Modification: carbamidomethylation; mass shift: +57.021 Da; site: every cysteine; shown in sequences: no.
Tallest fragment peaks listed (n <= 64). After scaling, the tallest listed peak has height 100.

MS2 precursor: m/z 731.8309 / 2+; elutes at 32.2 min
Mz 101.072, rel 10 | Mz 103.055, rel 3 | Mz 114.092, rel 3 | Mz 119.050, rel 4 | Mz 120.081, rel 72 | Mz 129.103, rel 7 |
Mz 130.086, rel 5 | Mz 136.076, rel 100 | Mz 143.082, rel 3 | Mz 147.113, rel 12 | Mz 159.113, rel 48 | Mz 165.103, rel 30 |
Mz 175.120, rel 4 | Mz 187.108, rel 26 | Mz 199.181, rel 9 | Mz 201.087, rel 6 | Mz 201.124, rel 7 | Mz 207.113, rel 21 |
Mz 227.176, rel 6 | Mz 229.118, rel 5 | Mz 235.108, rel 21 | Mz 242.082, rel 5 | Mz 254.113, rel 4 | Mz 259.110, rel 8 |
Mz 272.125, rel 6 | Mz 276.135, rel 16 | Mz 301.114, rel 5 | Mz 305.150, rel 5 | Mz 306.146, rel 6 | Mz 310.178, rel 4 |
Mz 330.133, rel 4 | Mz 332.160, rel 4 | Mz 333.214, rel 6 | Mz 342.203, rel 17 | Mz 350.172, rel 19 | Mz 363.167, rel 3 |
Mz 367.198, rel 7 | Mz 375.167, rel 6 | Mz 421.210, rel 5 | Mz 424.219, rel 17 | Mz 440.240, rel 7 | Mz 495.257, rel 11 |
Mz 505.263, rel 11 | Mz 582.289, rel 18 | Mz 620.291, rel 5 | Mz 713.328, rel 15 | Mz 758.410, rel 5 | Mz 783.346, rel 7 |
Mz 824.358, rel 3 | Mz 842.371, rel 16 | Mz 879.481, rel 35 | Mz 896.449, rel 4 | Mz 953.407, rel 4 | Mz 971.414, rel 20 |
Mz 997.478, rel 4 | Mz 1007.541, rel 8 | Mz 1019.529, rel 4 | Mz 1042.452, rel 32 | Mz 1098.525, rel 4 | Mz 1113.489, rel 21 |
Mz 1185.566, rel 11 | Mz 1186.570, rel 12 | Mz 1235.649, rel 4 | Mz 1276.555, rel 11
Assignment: SVYAAEEMSAGGYK
Match confidence: 99%
PTMs: none
Formula: C63H95N15O23S
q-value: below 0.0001
Neutral mass: 1461.647 Da
Residues the ladder does not order: S1-V2
Annotated peaks:
y1+ 147.11
y2+ 310.18
y3+ 367.20
y4+ 424.22
y5+ 495.26
y6+ 582.29
y7+ 713.33
y8+ 842.37
y9+ 971.41
y10+ 1042.45
y11+ 1113.49
y12+ 1276.56
b2+ 187.11
b3+ 350.17
b4+ 421.21
y1-H2O+ 129.10
y1-NH3+ 130.09
y8-H2O+ 824.36
y9-H2O+ 953.41
b3-H2O+ 332.16
a2+ 159.11
internal AA 143.08
internal AE 201.09
internal YA-CO 207.11
internal YA 235.11
internal AAE-H2O 254.11
internal AAE 272.13
internal YAA 306.15
imm. Y 136.08
Another precursor seems to contribute: ILDIQPTQIHQR (2+, m/z 731.41): y1+ 175.12, b2+ 227.18, b3+ 342.20, y3+ 440.24, y7+ 879.48, y8+ 1007.54, y10+ 1235.65

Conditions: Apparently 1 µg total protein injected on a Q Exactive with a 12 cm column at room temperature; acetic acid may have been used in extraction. The enzyme used for digestion was trypsin. The method of fragmentation was HCD.